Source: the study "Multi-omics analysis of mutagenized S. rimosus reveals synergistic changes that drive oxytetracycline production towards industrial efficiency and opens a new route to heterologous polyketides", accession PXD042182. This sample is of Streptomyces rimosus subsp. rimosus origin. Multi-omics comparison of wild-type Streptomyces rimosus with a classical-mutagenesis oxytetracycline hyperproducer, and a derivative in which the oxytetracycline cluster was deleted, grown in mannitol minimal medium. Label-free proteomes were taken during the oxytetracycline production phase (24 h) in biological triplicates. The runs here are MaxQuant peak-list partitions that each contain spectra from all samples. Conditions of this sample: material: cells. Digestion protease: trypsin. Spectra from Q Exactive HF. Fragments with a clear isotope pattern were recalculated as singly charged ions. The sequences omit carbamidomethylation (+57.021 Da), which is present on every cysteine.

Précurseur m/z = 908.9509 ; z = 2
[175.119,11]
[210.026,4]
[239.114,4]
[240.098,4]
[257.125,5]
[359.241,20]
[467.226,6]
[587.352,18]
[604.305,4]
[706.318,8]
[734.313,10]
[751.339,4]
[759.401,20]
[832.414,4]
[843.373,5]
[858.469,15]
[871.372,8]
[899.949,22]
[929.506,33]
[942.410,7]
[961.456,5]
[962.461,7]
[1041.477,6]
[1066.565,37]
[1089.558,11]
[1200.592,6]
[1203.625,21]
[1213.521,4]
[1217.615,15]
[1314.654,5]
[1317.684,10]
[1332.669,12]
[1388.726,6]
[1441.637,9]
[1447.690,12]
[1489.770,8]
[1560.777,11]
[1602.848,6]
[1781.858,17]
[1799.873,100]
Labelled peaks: 175.119 = y1; 239.114 = b2-18; 240.098 = b2-17; 257.125 = b2; 359.241 = y3; 467.226 = b4-18; 587.352 = y5; 734.313 = b6-17; 751.339 = b6; 759.401 = y7; 858.469 = y8; 871.372 = b7-17; 899.949 = precursor-18^2; 929.506 = y9; 942.410 = b8-17; 1041.477 = b9-17; 1066.565 = y10; 1203.625 = y11; 1213.521 = b11-17; 1314.654 = y12-18; 1332.669 = y12; 1441.637 = b13-17; 1447.690 = y13; 1560.777 = y14
ID: QQIDEHHAVGDLDALR
Estimated probability: 0.99
Calculated mass: 1815.8864 Da | Intensity explained: 58% | Backbone bonds with an ion: 11 of 15 | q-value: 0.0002 | Protein match: DUF349 domain-containing protein (SRIMR7_34255, A0ABY3ZBG8) | Taxon: Streptomyces rimosus | Measured neutral mass: 1815.887 Da | Order taken from the database: G10-D11, L12-D13, A14-L15